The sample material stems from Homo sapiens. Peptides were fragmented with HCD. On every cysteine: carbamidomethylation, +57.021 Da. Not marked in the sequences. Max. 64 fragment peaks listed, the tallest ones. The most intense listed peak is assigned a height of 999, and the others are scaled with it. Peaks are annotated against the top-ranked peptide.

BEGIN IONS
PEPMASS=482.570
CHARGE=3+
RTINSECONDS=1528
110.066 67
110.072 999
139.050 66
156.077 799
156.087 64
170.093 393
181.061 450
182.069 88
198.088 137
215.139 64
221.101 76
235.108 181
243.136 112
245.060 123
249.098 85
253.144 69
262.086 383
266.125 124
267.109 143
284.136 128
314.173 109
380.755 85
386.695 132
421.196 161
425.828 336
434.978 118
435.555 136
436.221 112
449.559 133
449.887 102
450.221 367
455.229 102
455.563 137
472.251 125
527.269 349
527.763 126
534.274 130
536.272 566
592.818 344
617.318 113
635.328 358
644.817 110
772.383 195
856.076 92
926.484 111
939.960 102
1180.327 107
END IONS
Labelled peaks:
mz,ion
156.077,y1 +H
284.136,y2 +Q
421.196,y3 +H
534.274,y4 +I
635.328,y5 +T
772.383,y6 +H
386.695,y6²⁺
536.272,y9²⁺ +EAV
592.818,y10²⁺ +L
262.086,b2 +NM[+15.9949]
266.125,y2-H2O
267.109,y2-NH3
617.318,y5-H2O
527.269,y9-H2O²⁺
527.763,y9-NH3²⁺
198.088,b2-CH4SO
245.060,b2-NH3
215.139,internal-TI
243.136,internal-LE
314.173,internal-LEA
110.072,imm. H
Suggested sequence: NM[+15.9949]LEAVHTIHQH 99%
Modified residues: oxidation on M2 | Calculated mass: 1444.6881 Da | Intensity explained: 59% | Protein: Dual specificity protein kinase TTK (TTK, P33981) | Location: 630-641 | Species: Homo sapiens | Order not shown by the fragments: N1-M2, E4-V6